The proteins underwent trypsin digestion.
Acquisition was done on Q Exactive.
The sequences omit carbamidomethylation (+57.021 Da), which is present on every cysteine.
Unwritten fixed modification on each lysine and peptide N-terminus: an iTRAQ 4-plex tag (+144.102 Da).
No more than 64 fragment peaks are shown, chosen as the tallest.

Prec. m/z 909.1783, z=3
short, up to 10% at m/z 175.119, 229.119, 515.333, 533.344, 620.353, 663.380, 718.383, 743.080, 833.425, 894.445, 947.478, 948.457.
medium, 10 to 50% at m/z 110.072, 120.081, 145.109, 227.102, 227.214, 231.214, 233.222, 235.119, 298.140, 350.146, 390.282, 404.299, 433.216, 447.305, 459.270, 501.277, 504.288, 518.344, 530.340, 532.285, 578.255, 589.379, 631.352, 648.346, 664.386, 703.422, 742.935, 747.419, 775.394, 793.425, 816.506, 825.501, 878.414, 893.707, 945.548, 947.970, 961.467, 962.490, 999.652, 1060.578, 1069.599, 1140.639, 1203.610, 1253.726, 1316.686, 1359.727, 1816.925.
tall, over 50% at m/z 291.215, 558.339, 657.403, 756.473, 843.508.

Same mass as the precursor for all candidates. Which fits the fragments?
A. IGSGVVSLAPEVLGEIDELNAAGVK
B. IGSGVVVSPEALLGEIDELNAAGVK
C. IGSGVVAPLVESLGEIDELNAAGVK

The answer is B.

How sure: 99%
Fragment assignments: 291.215 [y(1)] | 756.473 [b(7)] | 843.508 [b(8)] | 657.403 [b(6)] | 558.339 [b(5)] | 447.305 [y(3)] | 1140.639 [b(11)] | 518.344 [y(4)] | 1359.727 [y(12)] | 703.422 [y(6)] | 825.501 [b(8)-H2O] | 298.140 [int(PEA)] | 227.102 [int(PE)] | 145.109 [whole tag] | 1253.726 [b(12)] | 1060.578 [y(9)] | 459.270 [b(4)] | 589.379 [y(5)] | 390.282 [y(2)] | 530.340 [a(5)] | 1069.599 [b(10)] | 945.548 [y(8)] | 816.506 [y(7)] | 229.119 [int(ID)]